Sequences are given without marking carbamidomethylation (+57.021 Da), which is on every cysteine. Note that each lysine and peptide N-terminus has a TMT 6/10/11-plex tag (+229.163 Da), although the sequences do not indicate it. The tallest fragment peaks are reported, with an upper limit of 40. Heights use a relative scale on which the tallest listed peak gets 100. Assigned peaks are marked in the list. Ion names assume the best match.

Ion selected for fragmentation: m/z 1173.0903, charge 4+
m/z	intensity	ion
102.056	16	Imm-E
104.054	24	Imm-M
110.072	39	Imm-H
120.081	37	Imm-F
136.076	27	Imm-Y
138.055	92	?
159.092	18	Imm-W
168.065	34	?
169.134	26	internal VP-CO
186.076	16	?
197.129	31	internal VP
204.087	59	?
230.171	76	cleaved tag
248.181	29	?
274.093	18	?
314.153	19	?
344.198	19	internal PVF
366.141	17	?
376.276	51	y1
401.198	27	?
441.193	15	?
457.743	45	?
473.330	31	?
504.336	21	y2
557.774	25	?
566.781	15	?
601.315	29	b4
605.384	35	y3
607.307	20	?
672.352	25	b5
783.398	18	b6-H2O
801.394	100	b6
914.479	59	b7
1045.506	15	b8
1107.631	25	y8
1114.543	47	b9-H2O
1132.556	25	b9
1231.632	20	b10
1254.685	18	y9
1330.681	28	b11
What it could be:
1. GNAEAELMSVVPVFYVYHYLEAGHN(deam)WDIFSTNSLTQK (prob. 40%)
2. GNAEAELMSVVPVFYVYHYLEAGHNWDIFSTNSLTQK via the M+1 peak (prob. 35%)

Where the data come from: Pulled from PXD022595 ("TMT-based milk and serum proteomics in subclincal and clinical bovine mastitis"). The sample under study is from Bos taurus. Sample details: material: serum. The protein sample was treated with trypsin for digestion. Instrument of acquisition: Q Exactive.